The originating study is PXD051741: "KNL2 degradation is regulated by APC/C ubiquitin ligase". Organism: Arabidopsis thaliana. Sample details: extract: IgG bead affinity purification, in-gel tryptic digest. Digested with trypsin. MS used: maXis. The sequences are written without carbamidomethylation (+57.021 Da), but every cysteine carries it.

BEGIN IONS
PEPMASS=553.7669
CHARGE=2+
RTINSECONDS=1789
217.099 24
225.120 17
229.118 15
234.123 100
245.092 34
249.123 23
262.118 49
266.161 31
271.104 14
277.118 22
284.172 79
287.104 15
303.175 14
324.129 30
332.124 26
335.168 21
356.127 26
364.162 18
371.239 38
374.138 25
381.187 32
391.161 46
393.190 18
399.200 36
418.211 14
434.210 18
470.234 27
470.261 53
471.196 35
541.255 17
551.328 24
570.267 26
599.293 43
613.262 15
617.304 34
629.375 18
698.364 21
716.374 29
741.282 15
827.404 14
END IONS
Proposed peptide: NFEVFAN(deam)HK
Probability correct: 0.99
Next best: none
Chemical formula: C51H71N13O15
Precursor error: -0.0 ppm
Backbone bonds with an ion: 6 of 8
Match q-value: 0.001
Observed mass: 1105.519 Da
Residues the ladder does not order: N1-F2, H8-K9
Fragment annotation: int(EV) at 229.118 | a2 at 234.123 | b2-NH3 at 245.092 | int(FE-CO) at 249.123 | b2 at 262.118 | y2-H2O at 266.161 | int(FE) at 277.118 | y2 at 284.172 | int(AN(deam)H) at 324.129 | b3-NH3 at 374.138 | y3-H2O at 381.187 | b3 at 391.161 | y3 at 399.200 | y4 at 470.234 | int(FAN(deam)H) at 471.196 | y5 at 617.304 | y6 at 716.374 | y7-H2O at 827.404